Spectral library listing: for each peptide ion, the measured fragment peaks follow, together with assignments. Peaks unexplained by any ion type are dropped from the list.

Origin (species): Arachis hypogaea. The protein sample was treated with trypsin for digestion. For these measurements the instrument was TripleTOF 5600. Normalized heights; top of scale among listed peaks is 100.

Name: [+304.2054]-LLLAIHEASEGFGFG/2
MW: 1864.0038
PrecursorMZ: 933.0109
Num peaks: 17
110.072 42 imm H
305.214 42 whole tag
418.294 64 b1
531.377 38 b2
626.884 43 b9(2+)
644.457 51 b3
682.401 39 b10-H2O(2+)
691.411 38 b10(2+)
715.492 86 b4
719.925 51 b11(2+)
793.445 65 b12(2+)
821.972 38 b13(2+)
828.585 74 b5
1037.424 51 y10
1094.688 100 b7
1165.715 62 b8
1789.971 95 b14
Probability: 0.99

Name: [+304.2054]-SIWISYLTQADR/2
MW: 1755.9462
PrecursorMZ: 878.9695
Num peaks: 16
136.075 2 imm Y
175.118 6 y1
392.241 7 b1
477.328 2 a2
487.311 2 b2-H2O
505.323 6 b2
590.282 2 y5
691.406 4 b3
703.368 1 y6
804.481 3 b4
891.523 1 b5
953.478 4 y8
1066.568 3 y9
1252.642 4 y10
1365.716 5 y11
1756.941 100 precursor
Probability: 0.99

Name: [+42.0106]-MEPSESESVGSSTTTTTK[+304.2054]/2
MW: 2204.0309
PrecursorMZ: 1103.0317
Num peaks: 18
451.312 16 y1
552.363 11 y2
598.219 22 b5-H2O
616.220 7 b5
617.233 7 int. PSESES
653.413 10 y3
754.454 9 y4
814.292 8 b7-H2O
855.515 13 y5
951.972 26 y16(2+)
956.535 12 y6
1000.376 8 b9-H2O
1043.589 9 y7
1130.607 7 y8
1187.641 100 y9
1286.693 11 y10
1373.730 10 y11
2031.965 7 y17
Probability: 0.99

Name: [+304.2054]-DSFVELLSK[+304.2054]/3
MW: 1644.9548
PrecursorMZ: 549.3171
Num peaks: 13
420.238 52 b1
451.316 32 y1
479.273 9 a2
489.258 18 b2-H2O
507.263 40 b2
538.350 74 y2
626.340 32 a3
636.326 17 b3-H2O
651.435 16 y3
654.331 100 b3
753.404 42 b4
882.460 61 b5
995.530 16 b6
Probability: 0.99